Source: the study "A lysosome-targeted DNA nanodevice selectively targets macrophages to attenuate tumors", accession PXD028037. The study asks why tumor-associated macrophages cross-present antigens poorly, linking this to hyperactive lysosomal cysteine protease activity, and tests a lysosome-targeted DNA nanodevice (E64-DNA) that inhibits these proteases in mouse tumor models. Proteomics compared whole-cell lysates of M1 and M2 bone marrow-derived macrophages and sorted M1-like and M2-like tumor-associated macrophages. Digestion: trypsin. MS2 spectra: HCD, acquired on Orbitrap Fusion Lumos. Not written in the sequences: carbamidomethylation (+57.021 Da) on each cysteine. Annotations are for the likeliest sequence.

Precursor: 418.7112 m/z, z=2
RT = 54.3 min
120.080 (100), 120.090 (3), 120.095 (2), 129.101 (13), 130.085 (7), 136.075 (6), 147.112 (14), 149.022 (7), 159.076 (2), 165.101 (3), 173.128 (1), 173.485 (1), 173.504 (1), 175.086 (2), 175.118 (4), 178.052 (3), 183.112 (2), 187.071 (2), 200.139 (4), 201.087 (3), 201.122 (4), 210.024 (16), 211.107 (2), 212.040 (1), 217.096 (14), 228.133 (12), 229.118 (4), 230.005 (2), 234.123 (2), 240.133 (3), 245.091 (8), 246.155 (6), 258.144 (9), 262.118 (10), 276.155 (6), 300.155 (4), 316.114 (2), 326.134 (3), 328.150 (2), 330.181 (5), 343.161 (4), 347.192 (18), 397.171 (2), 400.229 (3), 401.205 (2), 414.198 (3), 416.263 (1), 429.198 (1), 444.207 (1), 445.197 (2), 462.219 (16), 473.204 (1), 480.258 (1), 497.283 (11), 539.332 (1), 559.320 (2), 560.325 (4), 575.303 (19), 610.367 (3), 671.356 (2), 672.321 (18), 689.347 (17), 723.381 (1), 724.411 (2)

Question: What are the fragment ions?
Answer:
147.11	y1+
276.16	y2+
347.19	y3+
462.22	y4+
575.30	y5+
689.35	y6+
262.12	b2+
129.10	y1-H2O+
130.09	y1-NH3+
258.14	y2-H2O+
444.21	y4-H2O+
445.20	y4-NH3+
672.32	y6-NH3+
245.09	b2-NH3+
473.20	b4-NH3+
234.12	a2+
159.08	int. DA-CO
187.07	int. DA
200.14	int. NL-CO
201.09	int. AE
201.12	int. LD-CO
228.13	int. NL
229.12	int. LD
300.16	int. LDA
316.11	int. DAE
343.16	int. NLD
414.20	int. NLDA
429.20	int. LDAE
120.08	immonium F

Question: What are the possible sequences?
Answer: FNLDAEK (confidence 99%)

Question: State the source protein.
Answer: Integrin alpha-X (Itgax, Q9QXH4), residues 20 to 26.

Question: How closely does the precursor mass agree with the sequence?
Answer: Calculated m/z: 418.7111; error: +0.3 ppm.

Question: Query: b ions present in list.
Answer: b2.